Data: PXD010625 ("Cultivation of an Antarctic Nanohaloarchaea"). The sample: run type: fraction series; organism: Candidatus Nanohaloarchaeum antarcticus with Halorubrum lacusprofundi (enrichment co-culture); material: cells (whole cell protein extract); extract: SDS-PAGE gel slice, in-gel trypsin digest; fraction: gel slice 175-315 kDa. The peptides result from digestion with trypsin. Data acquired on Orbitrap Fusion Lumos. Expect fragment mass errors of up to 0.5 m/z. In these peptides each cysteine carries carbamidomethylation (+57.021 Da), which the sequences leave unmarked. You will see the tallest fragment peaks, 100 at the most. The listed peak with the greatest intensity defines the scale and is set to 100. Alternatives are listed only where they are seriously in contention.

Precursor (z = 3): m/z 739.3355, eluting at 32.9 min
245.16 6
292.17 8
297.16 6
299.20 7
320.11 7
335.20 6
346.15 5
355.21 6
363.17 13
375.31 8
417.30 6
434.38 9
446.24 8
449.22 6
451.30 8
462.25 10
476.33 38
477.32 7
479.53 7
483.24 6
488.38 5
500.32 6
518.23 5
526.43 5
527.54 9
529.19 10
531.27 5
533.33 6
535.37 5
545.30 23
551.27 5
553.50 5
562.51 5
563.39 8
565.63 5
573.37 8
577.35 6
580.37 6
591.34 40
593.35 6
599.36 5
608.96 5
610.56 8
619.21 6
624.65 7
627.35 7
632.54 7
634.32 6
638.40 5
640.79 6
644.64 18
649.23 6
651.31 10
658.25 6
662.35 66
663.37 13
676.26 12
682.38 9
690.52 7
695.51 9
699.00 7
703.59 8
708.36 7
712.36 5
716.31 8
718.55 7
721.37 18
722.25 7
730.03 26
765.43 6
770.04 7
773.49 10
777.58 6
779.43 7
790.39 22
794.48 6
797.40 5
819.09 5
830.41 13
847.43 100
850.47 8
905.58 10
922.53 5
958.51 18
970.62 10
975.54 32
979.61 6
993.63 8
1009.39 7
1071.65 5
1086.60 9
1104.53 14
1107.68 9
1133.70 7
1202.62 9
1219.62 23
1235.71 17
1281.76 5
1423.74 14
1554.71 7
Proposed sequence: YGAAVTVMGFDEQGQADTAER
Est. probability: 0.99
Chemical formula: C93H142N26O35S
Precursor mass error: -0.2 ppm
Matched intensity: 48%
Backbone bonds with an ion: 14 of 20
Observed mass: 2214.985 Da
Order not shown by the fragments: Y1-A3, V7-M8, Q15-A16, A19-R21
Annotated peaks: 292.17 = b3, 335.20 = a4, 363.17 = b4, 375.31 = y3, 462.25 = b5, 476.33 = y4, 477.32 = y4 iso1, 535.37 = a6, 545.30 = b6-H2O, 563.39 = b6, 573.37 = y5-H2O, 591.34 = y5, 610.56 = y11 2+, 662.35 = y6 or b7, 676.26 = b13-H2O 2+, 712.36 = y13 2+, 765.43 = a8, 790.39 = y7, 830.41 = y8-NH3, 847.43 = y8, 850.47 = b9, 958.51 = y9-NH3, 975.54 = y9, 1104.53 = y10, 1219.62 = y11, 1423.74 = y13